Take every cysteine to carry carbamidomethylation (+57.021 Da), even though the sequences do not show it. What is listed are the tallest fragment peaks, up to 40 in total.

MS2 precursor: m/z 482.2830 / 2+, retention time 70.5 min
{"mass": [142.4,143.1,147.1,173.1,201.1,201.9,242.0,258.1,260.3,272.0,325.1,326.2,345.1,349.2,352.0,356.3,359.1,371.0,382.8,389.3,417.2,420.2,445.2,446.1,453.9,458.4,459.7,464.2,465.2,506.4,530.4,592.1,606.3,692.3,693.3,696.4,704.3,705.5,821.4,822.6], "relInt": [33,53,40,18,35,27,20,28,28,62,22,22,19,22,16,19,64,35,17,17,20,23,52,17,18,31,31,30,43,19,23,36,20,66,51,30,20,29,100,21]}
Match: AAEYAVVLK
Estimated probability: 0.99
Molecular formula: C45H74N10O13
Precursor error: +8.0 ppm
Bonds covered: 6 of 8
Source protein: D-allose-binding periplasmic protein (alsB, P39265)
Location: 24-32
Protein's organism: Escherichia coli
Measured neutral mass: 962.551 Da
Peptide ends: one end was not made by the enzyme
Fragment matches: 147.1 = y1+ | 260.3 = y2+ | 359.1 = y3+ | 458.4 = y4+ | 692.3 = y6+ | 821.4 = y7+ | 143.1 = b2+ | 272.0 = b3+ | 506.4 = b5+ | 704.3 = b7+ | 242.0 = y2-H2O+ | 417.2 = b4-H2O+ | 822.6 = y7+ M+1

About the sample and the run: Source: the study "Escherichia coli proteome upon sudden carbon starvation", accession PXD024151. The sample comes from Escherichia coli. Sample conditions: material: cells. The proteins underwent trypsin digestion. Mass spectrometer LTQ Orbitrap Elite, fragmentation CID. Fragment m/z values are accurate only to about 0.5.